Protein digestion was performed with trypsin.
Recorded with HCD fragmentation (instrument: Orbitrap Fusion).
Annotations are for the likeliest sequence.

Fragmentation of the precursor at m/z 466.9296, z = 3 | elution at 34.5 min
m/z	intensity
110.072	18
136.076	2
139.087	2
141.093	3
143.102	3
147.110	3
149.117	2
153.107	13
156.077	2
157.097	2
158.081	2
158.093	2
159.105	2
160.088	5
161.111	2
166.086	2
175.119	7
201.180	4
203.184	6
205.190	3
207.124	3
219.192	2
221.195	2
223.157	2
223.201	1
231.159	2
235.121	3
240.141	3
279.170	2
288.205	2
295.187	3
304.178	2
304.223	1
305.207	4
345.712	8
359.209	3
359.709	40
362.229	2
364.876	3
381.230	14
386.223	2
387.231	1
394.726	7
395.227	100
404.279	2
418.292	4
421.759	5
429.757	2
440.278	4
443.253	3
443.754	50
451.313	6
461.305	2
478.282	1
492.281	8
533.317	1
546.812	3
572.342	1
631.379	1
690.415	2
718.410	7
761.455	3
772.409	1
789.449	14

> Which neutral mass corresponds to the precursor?
Taking the proton mass 1.00728 off the m/z and then multiplying by 3 gives 1397.767 Da.

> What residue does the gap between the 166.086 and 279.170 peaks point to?
The spacing comes out at 113.084. That corresponds to leucine or isoleucine (L/I), residue mass 113.084.

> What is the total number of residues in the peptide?
Its length is 9 residues.

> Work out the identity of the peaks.
mz,ion
166.09,y1 +F
279.17,y2 +I
231.16,b1^2 +[iTRAQ8plex]-R
295.19,b2^2 +Q
718.41,b3 +E
359.71,b3^2
789.45,b4 +A
395.23,b4^2
443.75,b5^2 +P
492.28,b6^2 +P
572.34,b2-NH3
386.22,b4-H2O^2
690.42,a3
761.46,a4
110.07,immonium H

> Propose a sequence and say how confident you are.
* [iTRAQ8plex]-RQEAPPHIF - 99%